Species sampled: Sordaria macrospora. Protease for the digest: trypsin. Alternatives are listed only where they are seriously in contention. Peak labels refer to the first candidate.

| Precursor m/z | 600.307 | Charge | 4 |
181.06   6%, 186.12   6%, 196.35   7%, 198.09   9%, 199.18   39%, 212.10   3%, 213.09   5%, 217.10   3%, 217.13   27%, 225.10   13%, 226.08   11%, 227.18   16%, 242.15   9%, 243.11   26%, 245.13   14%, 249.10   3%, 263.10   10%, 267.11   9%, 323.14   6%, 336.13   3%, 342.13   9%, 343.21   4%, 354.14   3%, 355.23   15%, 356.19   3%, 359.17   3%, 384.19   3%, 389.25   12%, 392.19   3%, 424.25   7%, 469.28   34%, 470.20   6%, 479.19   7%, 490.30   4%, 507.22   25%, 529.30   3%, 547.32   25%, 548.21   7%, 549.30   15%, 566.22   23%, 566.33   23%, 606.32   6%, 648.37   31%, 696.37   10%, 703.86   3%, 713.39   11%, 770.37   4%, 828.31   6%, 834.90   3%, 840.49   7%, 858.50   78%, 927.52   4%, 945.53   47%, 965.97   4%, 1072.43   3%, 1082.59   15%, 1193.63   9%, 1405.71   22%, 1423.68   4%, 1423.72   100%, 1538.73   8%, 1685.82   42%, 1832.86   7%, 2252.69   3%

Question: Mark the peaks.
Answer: 389.25 -> y(4) | 490.30 -> y(5) +T | 547.32 -> y(6) +G | 648.37 -> y(7) +T | 858.50 -> y(9) +PL | 945.53 -> y(10) +S | 1082.59 -> y(11) +H | 606.32 -> y(12)²⁺ +E | 1423.72 -> y(14) +PD | 1538.73 -> y(15) +D | 1685.82 -> y(16) +F | 1832.86 -> y(17) +F | 227.18 -> b(2) +LL | 355.23 -> b(3) +Q | 469.28 -> b(4) +N | 566.33 -> b(5) +P | 713.39 -> b(6) +F | 529.30 -> y(6)-H2O | 840.49 -> y(9)-H2O | 927.52 -> y(10)-H2O | 1193.63 -> y(12)-H2O | 1405.71 -> y(14)-H2O | 703.86 -> y(14)-NH3²⁺ | 834.90 -> y(16)-NH3²⁺ | 549.30 -> b(5)-NH3 | 696.37 -> b(6)-NH3 | 199.18 -> a(2) | 186.12 -> int(GK) | 212.10 -> int(NP) | 213.09 -> int(DP) | 217.13 -> int(PF-CO) | 225.10 -> int(HS) | 242.15 -> int(LQ) | 243.11 -> int(QN) | 245.13 -> int(PF) | 249.10 -> int(EH-H2O) | 263.10 -> int(FD) | 267.11 -> int(EH) | 336.13 -> int(EHS-H2O) | 354.14 -> int(EHS) | 356.19 -> int(LQN) | 359.17 -> int(NPF) | 479.19 -> int(PDEH) | 507.22 -> int(PFFD) | 566.22 -> int(PDEHS)

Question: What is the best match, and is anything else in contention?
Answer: LLQNPFFDPDEHSPLTGTGGKK
Confidence in the match: very strong, 99%

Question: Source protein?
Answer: Sedlin (SMACR_06185, A0A8S8ZVD8), residues 167 to 188.

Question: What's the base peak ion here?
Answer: Assignment for m/z 1423.72: y(14), i.e. the last 14 residues (PDEHSPLTGTGGKK), charge 1+.

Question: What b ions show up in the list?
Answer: b2, b3, b4, b5 and b6.